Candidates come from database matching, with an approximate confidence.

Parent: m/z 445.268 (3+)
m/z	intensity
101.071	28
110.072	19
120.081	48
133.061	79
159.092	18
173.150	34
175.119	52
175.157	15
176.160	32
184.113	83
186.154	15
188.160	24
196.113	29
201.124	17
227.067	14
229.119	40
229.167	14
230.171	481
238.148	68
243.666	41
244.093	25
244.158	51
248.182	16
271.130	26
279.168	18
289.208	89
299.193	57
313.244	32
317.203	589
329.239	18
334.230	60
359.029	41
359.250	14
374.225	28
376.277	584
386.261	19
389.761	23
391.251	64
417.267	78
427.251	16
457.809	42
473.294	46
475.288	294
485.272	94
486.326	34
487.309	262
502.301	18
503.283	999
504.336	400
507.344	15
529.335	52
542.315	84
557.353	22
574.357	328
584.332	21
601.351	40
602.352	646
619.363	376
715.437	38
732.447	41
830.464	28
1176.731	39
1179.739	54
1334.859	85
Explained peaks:
y1: 376.277
y2: 504.336
y3: 619.363
y4: 732.447
b1: 317.203
b2: 503.283
b3: 602.352
b4: 715.437
b5: 830.464
y1-NH3: 359.250
y2-H2O: 486.326
y2-NH3: 487.309
y2-NH3(2+): 244.158
y3-H2O: 601.351
b2-H2O: 485.272
a1: 289.208
a2: 475.288
a3: 574.357
internal ID-CO: 201.124
internal ID: 229.119
internal DQ: 244.093
immonium Q: 101.071
immonium W: 159.092
intact tag: 230.171
Suggested sequence: [+229.1629]-SWVIDQK[+229.1629] - 99%
Modified residues: a TMT 6/10/11-plex tag on the N-terminus and a TMT 6/10/11-plex tag on K7 | Chemical formula: C56[13C]8H102N12[15N]2O16 | From protein: Obg-like ATPase 1 (OLA1, Q9NTK5) | Protein's organism: Homo sapiens | Residues the ladder does not order: none

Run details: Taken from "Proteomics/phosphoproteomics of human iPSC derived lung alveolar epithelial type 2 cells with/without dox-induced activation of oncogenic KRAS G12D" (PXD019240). In terms of species, the sample is from Homo sapiens. Experimental condition: strain: iPSC line with NKX2-1 GFP and SFTPC tdTomato reporters; material: iPSC-derived alveolar epithelial type 2 cells; genotype: doxycycline-inducible KRAS G12D in AAVS1; extract: whole proteome; tmt mix: doxycycline vs vehicle. The protein sample was treated with trypsin for digestion. MS used: Q Exactive HF-X. Peaks come from MaxQuant's processed lists, in which most multiply charged fragments are given as 1+.